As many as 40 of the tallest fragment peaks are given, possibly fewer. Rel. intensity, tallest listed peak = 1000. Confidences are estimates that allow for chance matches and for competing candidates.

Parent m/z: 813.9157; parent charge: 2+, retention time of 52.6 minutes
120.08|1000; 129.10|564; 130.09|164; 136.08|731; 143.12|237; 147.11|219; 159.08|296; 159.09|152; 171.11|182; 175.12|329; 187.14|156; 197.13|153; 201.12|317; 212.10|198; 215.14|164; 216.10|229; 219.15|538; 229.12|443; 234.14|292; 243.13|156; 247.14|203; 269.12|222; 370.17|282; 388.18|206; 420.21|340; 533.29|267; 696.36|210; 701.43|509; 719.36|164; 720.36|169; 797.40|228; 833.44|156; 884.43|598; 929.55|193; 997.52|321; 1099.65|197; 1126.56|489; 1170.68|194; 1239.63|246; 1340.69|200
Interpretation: ASQTLELSTYLE[Carbamidomethyl]SK [90%]
Molecular formula: C70H115N17O27
Calculated mass: 1625.8148 Da
Backbone bonds with an ion: 12 of 13
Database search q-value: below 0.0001
Measured neutral mass: 1625.817 Da
Annotated peaks:
129.10 y1-H2O
130.09 y1-NH3
136.08 immonium Y
147.11 y1
159.08 b2
187.14 internal TL-CO
197.13 internal TL-H2O
201.12 internal LS
215.14 internal TL
216.10 internal SQ
234.14 y2
243.13 internal LE
269.12 b3-H2O
370.17 b4-H2O
388.18 b4
420.21 y3
533.29 y4
696.36 y5
797.40 y6
884.43 y7
997.52 y8
1126.56 y9
1239.63 y10
1340.69 y11

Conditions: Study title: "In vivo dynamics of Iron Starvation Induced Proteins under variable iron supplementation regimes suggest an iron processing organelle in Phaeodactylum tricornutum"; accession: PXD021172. The sample was obtained from Phaeodactylum tricornutum. Experimental condition: material: cells. Cleaved with trypsin. Analysis was carried out on Q Exactive Plus.